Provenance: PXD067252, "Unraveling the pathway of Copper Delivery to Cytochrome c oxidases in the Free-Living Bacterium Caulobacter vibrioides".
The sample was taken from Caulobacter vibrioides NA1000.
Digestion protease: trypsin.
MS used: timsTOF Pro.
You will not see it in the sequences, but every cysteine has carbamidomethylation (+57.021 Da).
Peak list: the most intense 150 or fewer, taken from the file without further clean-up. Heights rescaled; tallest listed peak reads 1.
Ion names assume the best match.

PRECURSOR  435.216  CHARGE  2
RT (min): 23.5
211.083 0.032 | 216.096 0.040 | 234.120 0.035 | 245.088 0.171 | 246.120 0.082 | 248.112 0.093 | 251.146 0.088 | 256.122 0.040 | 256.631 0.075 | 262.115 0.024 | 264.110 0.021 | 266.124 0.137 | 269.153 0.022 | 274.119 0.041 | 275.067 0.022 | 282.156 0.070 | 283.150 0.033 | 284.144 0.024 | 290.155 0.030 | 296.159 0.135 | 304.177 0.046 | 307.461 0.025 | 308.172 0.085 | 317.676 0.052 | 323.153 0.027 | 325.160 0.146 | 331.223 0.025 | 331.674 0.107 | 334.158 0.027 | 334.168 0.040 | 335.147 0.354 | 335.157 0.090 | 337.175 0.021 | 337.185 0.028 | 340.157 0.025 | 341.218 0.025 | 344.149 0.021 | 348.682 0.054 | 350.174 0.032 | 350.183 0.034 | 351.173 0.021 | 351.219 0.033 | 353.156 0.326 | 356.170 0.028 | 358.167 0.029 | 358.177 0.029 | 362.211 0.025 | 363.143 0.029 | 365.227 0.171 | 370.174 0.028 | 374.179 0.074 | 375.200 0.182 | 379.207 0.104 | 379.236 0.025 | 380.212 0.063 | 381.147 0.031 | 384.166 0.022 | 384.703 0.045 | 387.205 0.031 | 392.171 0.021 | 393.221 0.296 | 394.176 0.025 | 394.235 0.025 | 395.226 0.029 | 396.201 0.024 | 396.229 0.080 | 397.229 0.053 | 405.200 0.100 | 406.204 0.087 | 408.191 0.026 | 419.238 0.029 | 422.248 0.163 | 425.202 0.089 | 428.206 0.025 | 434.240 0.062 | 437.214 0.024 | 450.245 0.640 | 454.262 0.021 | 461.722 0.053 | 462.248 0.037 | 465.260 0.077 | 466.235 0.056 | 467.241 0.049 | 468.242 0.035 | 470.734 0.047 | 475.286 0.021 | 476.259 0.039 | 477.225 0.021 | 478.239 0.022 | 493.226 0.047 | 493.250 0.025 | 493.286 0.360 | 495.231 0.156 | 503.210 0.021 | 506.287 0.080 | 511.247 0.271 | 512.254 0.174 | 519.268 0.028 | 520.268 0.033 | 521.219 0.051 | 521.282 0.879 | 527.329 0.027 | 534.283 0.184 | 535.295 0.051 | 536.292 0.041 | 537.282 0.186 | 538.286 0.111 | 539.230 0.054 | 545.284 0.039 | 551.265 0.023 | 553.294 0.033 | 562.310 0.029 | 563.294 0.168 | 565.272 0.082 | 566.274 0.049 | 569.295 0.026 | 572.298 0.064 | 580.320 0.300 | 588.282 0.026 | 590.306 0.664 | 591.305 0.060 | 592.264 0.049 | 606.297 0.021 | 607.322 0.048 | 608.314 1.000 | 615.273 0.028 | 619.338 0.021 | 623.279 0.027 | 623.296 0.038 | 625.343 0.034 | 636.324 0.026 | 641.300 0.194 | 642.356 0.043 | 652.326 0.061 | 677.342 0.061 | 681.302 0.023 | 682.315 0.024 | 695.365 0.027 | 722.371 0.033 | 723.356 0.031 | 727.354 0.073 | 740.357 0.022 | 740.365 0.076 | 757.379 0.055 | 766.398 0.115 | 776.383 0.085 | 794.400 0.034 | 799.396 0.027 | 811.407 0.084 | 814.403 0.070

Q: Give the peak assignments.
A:
262.115  y2 +WG
727.354  y7
393.221  b4
450.245  b5 +G
521.282  b6 +A
608.314  b7 +S
794.400  b8 +W
590.306  b7-18
776.383  b8-18
365.227  a4
422.248  a5
493.286  a6
580.320  a7
766.398  a8
216.096  internal GAS
266.124  internal HGA
308.172  internal IHG
353.156  internal HGAS
379.207  internal AIHG
591.305  b7-18 M+1

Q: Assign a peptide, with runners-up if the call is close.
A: {"AAIHGASWG": "98%"}

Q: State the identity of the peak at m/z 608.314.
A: For m/z 608.314, the assignment is b7: the first 7 residues (AAIHGAS), charge 1+.

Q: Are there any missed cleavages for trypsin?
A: Zero missed sites.